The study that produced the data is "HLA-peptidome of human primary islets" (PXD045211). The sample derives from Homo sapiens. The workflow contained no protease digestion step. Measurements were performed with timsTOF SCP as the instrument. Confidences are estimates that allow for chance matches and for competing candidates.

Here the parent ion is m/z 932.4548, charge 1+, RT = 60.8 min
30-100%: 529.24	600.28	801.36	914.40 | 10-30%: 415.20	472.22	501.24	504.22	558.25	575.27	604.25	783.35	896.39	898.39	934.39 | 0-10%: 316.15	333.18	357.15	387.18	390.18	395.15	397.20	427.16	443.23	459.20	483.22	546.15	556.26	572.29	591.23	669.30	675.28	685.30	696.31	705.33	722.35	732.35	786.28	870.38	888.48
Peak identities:
y3 +NSL	333.18
y7	575.27
y8 +F	722.35
b4	415.20
b5 +G	472.22
b6 +G	529.24
b7 +A	600.28
b9 +NS	801.36
y5-H2O	443.23
y6-NH3	501.24
y7-NH3	558.25
y8-NH3	705.33
b8-H2O	696.31
b9-H2O	783.35
a7	572.29
Potential peptides: {"[Gln->pyro-Glu]-QVFGGGANSL": 0.99}
Modifications: cyclisation to pyroglutamate on the N-terminus
Monoisotopic mass: 931.4399 Da
Precursor error: +8.1 ppm
Bonds covered: 7 of 9
Source protein: Protein Tob2 (TOB2, Q14106)
Protein positions: 303-312
Observed mass: 931.448 Da
Order taken from the database: Q1-V2, N8-S9